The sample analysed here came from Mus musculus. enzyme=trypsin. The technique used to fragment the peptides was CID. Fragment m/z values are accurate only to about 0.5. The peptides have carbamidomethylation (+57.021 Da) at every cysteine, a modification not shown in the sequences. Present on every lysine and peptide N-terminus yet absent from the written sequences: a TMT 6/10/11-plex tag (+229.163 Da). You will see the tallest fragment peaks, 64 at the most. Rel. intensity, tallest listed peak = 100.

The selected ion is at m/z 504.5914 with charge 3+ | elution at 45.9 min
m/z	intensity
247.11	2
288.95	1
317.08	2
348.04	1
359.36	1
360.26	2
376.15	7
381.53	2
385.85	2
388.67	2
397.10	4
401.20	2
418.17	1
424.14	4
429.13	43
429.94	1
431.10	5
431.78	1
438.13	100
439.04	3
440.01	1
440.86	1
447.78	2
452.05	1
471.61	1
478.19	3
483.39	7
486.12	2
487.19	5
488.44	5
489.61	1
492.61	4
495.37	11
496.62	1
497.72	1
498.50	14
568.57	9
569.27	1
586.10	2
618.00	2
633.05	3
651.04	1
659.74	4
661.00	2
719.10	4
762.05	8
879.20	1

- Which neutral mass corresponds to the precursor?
  1510.752 Da [(m/z − 1.00728) × 3].

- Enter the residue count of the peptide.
  8 residues.

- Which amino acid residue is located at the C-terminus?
  K = lysine.

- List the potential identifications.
  DCLTCQEK
Assignment confidence: fairly confident

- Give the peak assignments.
  376.15 = y1 +K, 633.05 = y3 +QE, 397.10 = y4++ +C, 447.78 = y5++ +T, 719.10 = b4, 568.57 = b7++ +CQE, 431.10 = b5-H2O++, 495.37 = y6-H2O++ or b6-H2O++, 498.50 = p-H2O+++